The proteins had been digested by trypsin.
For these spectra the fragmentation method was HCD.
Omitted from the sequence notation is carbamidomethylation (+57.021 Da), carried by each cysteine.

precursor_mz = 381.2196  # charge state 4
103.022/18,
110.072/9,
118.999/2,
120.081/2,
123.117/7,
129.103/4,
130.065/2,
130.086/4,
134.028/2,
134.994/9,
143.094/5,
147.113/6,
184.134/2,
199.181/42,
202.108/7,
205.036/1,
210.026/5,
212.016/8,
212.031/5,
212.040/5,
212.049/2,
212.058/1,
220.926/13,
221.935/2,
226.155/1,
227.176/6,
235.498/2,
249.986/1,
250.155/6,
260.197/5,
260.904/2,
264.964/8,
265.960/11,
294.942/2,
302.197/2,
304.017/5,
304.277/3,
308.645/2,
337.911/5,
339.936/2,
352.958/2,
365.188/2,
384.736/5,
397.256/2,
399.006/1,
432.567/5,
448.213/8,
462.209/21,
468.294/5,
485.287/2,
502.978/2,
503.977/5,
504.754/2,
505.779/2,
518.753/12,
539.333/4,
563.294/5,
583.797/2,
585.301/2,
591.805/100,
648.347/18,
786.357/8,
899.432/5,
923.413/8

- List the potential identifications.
  IIIGDREWAAHIK
ID confidence: near certain

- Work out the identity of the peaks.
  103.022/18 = unassigned,
110.072/9 = immonium H,
118.999/2 = unassigned,
120.081/2 = unassigned,
123.117/7 = unassigned,
129.103/4 = y1-H2O,
130.065/2 = unassigned,
130.086/4 = y1-NH3,
134.028/2 = unassigned,
134.994/9 = unassigned,
143.094/5 = unassigned,
147.113/6 = y1,
184.134/2 = unassigned,
199.181/42 = a2,
202.108/7 = unassigned,
205.036/1 = unassigned,
210.026/5 = unassigned,
212.016/8 = unassigned,
212.031/5 = unassigned,
212.040/5 = unassigned,
212.049/2 = unassigned,
212.058/1 = unassigned,
220.926/13 = unassigned,
221.935/2 = unassigned,
226.155/1 = unassigned,
227.176/6 = b2,
235.498/2 = unassigned,
249.986/1 = unassigned,
250.155/6 = unassigned,
260.197/5 = y2,
260.904/2 = unassigned,
264.964/8 = unassigned,
265.960/11 = unassigned,
294.942/2 = unassigned,
302.197/2 = unassigned,
304.017/5 = unassigned,
304.277/3 = unassigned,
308.645/2 = unassigned,
337.911/5 = unassigned,
339.936/2 = unassigned,
352.958/2 = unassigned,
365.188/2 = unassigned,
384.736/5 = unassigned,
397.256/2 = y3,
399.006/1 = unassigned,
432.567/5 = y11(3+),
448.213/8 = unassigned,
462.209/21 = unassigned,
468.294/5 = y4,
485.287/2 = unassigned,
502.978/2 = unassigned,
503.977/5 = unassigned,
504.754/2 = unassigned,
505.779/2 = y8(2+),
518.753/12 = unassigned,
539.333/4 = y5,
563.294/5 = y9(2+),
583.797/2 = unassigned,
585.301/2 = unassigned,
591.805/100 = y10(2+),
648.347/18 = y11(2+),
786.357/8 = unassigned,
899.432/5 = unassigned,
923.413/8 = unassigned

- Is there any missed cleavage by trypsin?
  Yes, 1: after R6.

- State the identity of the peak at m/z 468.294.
  The peak at m/z 468.294 is assigned to y4, which represents the last 4 residues (AHIK), charge 1+.